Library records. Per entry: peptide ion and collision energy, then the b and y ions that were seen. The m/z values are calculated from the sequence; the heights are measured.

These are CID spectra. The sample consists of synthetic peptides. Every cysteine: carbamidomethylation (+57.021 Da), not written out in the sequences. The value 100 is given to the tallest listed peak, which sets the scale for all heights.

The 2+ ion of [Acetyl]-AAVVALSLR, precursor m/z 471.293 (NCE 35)
175.119	8	y1
185.092	10	b2
284.160	53	b3
288.203	45	y2
329.716	4	y6^2
375.235	85	y3
379.250	11	y7^2
383.229	61	b4
414.769	14	y8^2
454.266	71	b5
488.319	53	y4
559.356	85	y5
567.350	70	b6
654.382	46	b7
658.425	100	y6
757.493	4	y7
767.466	5	b8
828.530	1	y8

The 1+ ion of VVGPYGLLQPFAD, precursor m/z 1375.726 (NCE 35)
449.203	4	y4
516.282	1	b5
573.303	3	b6
577.262	4	y5
686.387	9	b7
799.471	22	b8
803.430	1	y7
860.451	7	y8
927.530	100	b9
1024.583	3	b10
1120.567	9	y10
1171.651	15	b11
1177.589	44	y11
1242.688	58	b12
1276.657	1	y12

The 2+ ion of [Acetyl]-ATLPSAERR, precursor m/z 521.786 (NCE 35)
175.119	32	y1
215.103	35	b2
266.154	1	y4^2
309.670	30	y5^2
328.187	23	b3
331.220	100	y2
358.196	81	y6^2
414.738	24	y7^2
425.239	5	b4
460.263	3	y3
465.262	21	y8^2
531.300	3	y4
583.309	2	b6
618.332	7	y5
712.351	4	b7
715.385	78	y6
828.469	2	y7
868.452	26	b8

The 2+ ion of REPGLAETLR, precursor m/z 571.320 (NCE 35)
175.119	14	y1
286.151	26	b2
288.203	3	y2
351.711	2	y6^2
377.198	2	b7^2
389.251	39	y3
427.722	4	b8^2
428.748	8	y8^2
440.225	4	b4
484.264	2	b9^2
518.293	5	y4
553.309	21	b5
589.330	8	y5
624.346	15	b6
702.414	5	y6
753.389	52	b7
759.436	6	y7
854.437	18	b8
856.489	100	y8
967.521	34	b9
985.531	28	y9

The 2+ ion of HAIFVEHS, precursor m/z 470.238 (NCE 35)
209.103	25	b2
243.109	9	y2
284.666	2	b5^2
309.648	2	y5^2
322.187	11	b3
349.187	2	b6^2
366.190	5	y6^2
372.151	5	y3
401.708	4	y7^2
417.716	100	b7^2
568.324	9	b5
618.288	16	y5
697.367	27	b6
731.372	29	y6
802.409	13	y7
834.426	5	b7

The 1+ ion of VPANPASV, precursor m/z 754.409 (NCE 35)
268.166	1	b3
373.208	16	y4
382.208	30	b4
479.261	2	b5
487.251	6	y5
550.298	21	b6
637.330	100	b7
655.341	24	y7

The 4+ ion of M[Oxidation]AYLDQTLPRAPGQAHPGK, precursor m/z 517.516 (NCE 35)
213.119	1	y6^3
219.080	9	b2
219.627	2	y4^2
255.145	1	y5^2
288.156	1	y9^3
301.187	5	y3
372.540	7	y11^3
382.143	10	b3
396.212	3	y8^2
410.235	5	y12^3
438.246	2	y4
443.918	12	y13^3
486.604	17	y14^3
509.283	86	y5
509.781	16	y10^2
558.307	100	y11^2
562.641	28	y16^3
589.626	9	b16^3
603.303	6	b10^2
610.254	12	b5
614.849	20	y12^2
616.995	52	y17^3
621.977	8	b17^3
637.342	14	y6
638.821	3	b11^2
640.674	19	y18^3
640.984	8	b18^3
665.373	28	y13^2
687.348	1	b12^2
694.363	4	y7
729.402	5	y14^2
738.313	5	b6
786.916	15	y15^2
791.416	4	y8
815.406	2	b15^2
839.360	5	b7
843.458	5	y16^2

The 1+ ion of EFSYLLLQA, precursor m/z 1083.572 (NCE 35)
364.150	1	b3
444.282	2	y4
557.366	4	y5
640.298	9	b5
720.429	3	y6
753.382	49	b6
807.461	3	y7
866.466	100	b7
994.524	95	b8

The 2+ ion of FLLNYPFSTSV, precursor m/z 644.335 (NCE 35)
205.118	2	y2
261.160	3	b2
306.166	3	y3
374.244	3	b3
393.198	4	y4
488.287	11	b4
540.266	2	y5
637.319	100	y6
651.350	24	b5
748.403	2	b6
800.383	13	y7
895.471	12	b7
914.425	6	y8
982.503	4	b8
1083.551	5	b9
1140.594	2	y10
1170.583	2	b10

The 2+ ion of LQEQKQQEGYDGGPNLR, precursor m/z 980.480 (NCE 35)
371.193	3	b3
499.251	11	b4
556.320	4	y5
613.342	100	y6
627.346	3	b5
728.369	13	y7
731.358	4	y13^2
755.405	12	b6
795.387	10	y14^2
859.908	17	y15^2
883.463	7	b7
891.432	9	y8
923.938	4	y16^2
948.453	44	y9
1012.506	13	b8
1069.527	3	b9
1077.496	19	y10
1205.555	20	y11
1232.591	6	b10
1333.613	28	y12
1347.618	54	b11
1404.639	2	b12
1461.661	14	b13
1589.767	2	y14
1672.756	1	b15
1718.809	2	y15
1785.840	4	b16

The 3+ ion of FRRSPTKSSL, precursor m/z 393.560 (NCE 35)
132.102	13	y1
219.134	9	y2
230.643	22	b3^2
274.159	26	b4^2
437.256	100	b7^2
480.772	13	b8^2
516.301	87	y9^2
524.288	74	b9^2
632.361	13	y6